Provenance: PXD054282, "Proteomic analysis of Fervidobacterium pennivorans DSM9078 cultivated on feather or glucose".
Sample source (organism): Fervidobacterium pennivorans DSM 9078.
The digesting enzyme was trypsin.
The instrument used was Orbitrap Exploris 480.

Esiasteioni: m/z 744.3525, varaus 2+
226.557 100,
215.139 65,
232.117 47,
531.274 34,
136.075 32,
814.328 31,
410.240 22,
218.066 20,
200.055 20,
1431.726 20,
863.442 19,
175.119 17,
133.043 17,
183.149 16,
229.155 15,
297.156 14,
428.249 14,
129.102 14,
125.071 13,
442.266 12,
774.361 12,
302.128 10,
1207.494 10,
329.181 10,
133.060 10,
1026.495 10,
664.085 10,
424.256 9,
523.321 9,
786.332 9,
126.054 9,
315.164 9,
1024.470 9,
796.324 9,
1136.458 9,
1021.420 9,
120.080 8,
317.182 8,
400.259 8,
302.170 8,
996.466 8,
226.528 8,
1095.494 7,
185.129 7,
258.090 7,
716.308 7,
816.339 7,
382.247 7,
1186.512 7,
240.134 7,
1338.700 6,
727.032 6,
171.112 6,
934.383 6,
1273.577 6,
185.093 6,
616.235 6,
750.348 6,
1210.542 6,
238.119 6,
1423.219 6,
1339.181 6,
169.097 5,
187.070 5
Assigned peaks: 215.139 = y2 +PV, 302.170 = y3 +S, 171.112 = b2 +LG, 863.442 = b9, 1026.495 = b10 +Y, 1186.512 = b11 +C[+57.0215], 1273.577 = b12 +S, 133.043 = imm C(cam), 136.075 = imm Y
Putative peptide: LGLHEGAGQYC[+57.0215]SPV
Chance of being right: 65%
Next best: none in contention
Measured neutral mass: 1486.690 Da